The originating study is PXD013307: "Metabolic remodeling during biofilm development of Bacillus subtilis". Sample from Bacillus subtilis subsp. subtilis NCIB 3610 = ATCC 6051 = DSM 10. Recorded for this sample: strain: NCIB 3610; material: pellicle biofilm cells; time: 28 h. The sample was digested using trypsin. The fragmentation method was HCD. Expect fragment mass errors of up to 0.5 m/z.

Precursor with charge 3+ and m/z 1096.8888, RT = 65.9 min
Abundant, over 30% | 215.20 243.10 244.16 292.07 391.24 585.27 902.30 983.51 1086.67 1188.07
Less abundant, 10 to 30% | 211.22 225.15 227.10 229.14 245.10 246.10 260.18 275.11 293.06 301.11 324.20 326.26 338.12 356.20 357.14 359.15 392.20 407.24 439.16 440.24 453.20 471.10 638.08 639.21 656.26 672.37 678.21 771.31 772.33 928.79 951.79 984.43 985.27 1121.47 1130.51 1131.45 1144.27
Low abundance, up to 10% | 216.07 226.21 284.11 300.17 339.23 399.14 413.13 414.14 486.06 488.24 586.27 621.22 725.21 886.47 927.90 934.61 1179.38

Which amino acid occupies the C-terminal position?
K, that is, lysine.

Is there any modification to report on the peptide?
Modifications to report: none.

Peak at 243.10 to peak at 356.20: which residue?
Observed difference: 113.10. Matching residue: leucine or isoleucine (L/I). Residue mass: 113.08.

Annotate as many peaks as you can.
215.20	a2
902.30	b25^3+
243.10	b2
1188.07	y22^2+
585.27	y5
983.51	y9
1086.67	y20^2+
672.37	y6
771.31	y7
1130.51	y10
260.18	y2
1131.45	y10 isotope
1144.27	y21^2+
359.15	y3
453.20	b4-18
356.20	b3
772.33	y7 isotope
656.26	b6
586.27	y5 isotope
927.90	y17^2+
488.24	y4
886.47	y8

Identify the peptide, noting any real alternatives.
EILDQGMKSDGFIFNLGHGVFPDVSPEVLK, very high

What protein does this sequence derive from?
Uroporphyrinogen decarboxylase (hemE, A0A162UT57), residues 305 to 334.